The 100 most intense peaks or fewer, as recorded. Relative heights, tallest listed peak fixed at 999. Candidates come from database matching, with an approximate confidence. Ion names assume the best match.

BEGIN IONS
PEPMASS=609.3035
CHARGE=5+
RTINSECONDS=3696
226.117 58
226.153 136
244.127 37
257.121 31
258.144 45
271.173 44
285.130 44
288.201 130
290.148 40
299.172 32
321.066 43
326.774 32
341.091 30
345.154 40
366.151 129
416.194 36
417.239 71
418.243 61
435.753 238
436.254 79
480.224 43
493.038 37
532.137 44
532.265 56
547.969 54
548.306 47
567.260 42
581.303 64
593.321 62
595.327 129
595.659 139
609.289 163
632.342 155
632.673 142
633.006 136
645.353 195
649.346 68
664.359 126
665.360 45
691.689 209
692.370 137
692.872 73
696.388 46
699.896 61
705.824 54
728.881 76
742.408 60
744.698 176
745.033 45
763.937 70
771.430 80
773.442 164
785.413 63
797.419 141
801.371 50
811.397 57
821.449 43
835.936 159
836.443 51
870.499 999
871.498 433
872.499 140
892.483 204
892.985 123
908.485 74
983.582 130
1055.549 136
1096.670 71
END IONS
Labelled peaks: y7 = 870.50 | y7 isotope = 871.50 | y7^2+ = 435.75 | y16^2+ = 892.48 | y5 = 645.35 | y19^3+ = 744.70 | y6 = 773.44 | y7 2nd isotope = 872.50 | y16^3+ isotope = 595.66 | internal-PK = 226.15 | y8 = 983.58 | y2 = 288.20 | y16^3+ = 595.33 | y16^2+ isotope = 892.99 | y7^2+ isotope = 436.25 | y3 = 417.24 | y9 = 1096.67 | y13^2+ = 763.94 | b5 = 581.30 | y12^2+ = 699.90 | internal-KAAF = 418.24 | b7 = 811.40 | y4 = 532.27 | y14^3+ = 547.97 | y14^3+ isotope = 548.31 | internal-PKLDEL = 696.39 | y19^3+ isotope = 745.03 | y2-17 = 271.17 | y14^2+ = 821.45 | internal-C[Carbamidomethyl]C[Carbamidomethyl] = 321.07 | internal-AAF = 290.15 | internal-DK = 244.13 | internal-AAC[Carbamidomethyl]L = 416.19
ID: YKAAFTEC[Carbamidomethyl]C[Carbamidomethyl]QAADKAAC[Carbamidomethyl]LLPKLDELR - 0.99
Elemental formula: C131H212N36O41S3
Backbone bonds with an ion: 14 of 25
Order not shown by the fragments: Y1-F5, T6-E7, C8-Q10, A15-C17, L25-R26

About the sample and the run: Sampled organism(s): Homo sapiens. The digest was prepared with trypsin. The peptide ions were fragmented by HCD.